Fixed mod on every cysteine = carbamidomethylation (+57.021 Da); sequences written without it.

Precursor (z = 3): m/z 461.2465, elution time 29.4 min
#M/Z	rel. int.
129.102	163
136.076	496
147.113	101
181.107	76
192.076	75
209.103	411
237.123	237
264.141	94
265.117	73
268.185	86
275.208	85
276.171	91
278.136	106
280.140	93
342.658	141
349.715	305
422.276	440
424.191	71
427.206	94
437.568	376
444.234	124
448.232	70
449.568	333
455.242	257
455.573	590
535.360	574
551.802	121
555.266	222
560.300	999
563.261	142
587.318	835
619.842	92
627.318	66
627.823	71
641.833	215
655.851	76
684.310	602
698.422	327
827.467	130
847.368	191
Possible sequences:
  AHAFQEYIFKK, probability 99%
Calculated mass: 1380.7190 Da
Matched intensity: 73%
Bond coverage: 10 of 10
Order not shown by the fragments: none
Peak identities: 129.102 y1-18, 136.076 imm Y, 147.113 y1, 181.107 a2, 209.103 b2, 268.185 y4^2, 275.208 y2, 276.171 internal FK, 278.136 b5^2, 280.140 b3, 342.658 b6^2, 349.715 y5^2, 422.276 y3, 424.191 b7^2, 427.206 b4, 437.568 y10^3, 455.242 prec-18^3, 455.573 prec-17^3, 535.360 y4, 551.802 y8^2, 555.266 b5, 587.318 y9^2, 655.851 y10^2, 684.310 b6, 698.422 y5, 827.467 y6, 847.368 b7

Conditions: Recorded for this sample: run type: standard. How were the ions fragmented? By HCD. Source: synthetic peptides.